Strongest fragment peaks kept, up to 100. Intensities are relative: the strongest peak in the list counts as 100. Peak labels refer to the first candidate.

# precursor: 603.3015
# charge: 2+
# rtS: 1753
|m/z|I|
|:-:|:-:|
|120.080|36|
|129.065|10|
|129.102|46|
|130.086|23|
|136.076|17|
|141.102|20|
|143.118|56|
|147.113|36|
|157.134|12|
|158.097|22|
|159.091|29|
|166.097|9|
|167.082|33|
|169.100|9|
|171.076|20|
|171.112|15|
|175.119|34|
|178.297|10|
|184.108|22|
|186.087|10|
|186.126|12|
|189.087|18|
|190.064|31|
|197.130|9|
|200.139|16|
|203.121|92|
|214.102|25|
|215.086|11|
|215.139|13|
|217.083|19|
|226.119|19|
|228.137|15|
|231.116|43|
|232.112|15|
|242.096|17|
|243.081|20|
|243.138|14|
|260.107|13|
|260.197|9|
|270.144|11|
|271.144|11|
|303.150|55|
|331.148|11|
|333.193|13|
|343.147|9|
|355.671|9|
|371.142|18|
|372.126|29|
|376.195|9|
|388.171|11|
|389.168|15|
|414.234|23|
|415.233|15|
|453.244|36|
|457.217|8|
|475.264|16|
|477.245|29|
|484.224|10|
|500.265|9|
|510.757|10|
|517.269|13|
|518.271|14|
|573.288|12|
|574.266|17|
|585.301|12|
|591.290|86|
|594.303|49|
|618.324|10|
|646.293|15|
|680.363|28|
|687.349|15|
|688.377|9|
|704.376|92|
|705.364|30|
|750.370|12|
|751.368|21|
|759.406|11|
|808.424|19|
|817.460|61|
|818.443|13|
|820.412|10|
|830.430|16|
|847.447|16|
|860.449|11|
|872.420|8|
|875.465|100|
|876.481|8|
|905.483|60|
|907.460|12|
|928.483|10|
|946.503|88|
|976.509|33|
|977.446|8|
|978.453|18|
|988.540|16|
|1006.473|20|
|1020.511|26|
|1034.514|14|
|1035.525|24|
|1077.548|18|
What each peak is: 175.119 is y1, 376.195 is y3, 477.245 is y4, 591.290 is y5, 704.376 is y6, 817.460 is y7, 946.503 is y8, 1077.548 is y9, 260.107 is b2, 574.266 is y5-NH3, 687.349 is y6-NH3, 928.483 is y8-H2O, 242.096 is b2-H2O, 243.081 is b2-NH3, 371.142 is b3-H2O, 372.126 is b3-NH3, 484.224 is b4-H2O, 232.112 is a2, 594.303 is prec-H2O++
Top candidate: QMELLNTNSR
Confidence: secure, 99%
Modifications: none | Elemental formula: C48H84N16O18S | Mass error: +1.2 ppm | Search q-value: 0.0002 | Taxon: Mus musculus | Measured neutral mass: 1204.588 Da | Order taken from the database: N8-S9

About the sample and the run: The sample derives from Mus musculus. Sample conditions: material: liver; extract: carbamyl-lysine peptide immunoenrichment. The sample was digested using trypsin. Fragmentation was carried out by HCD, with Orbitrap Fusion Lumos as the instrument.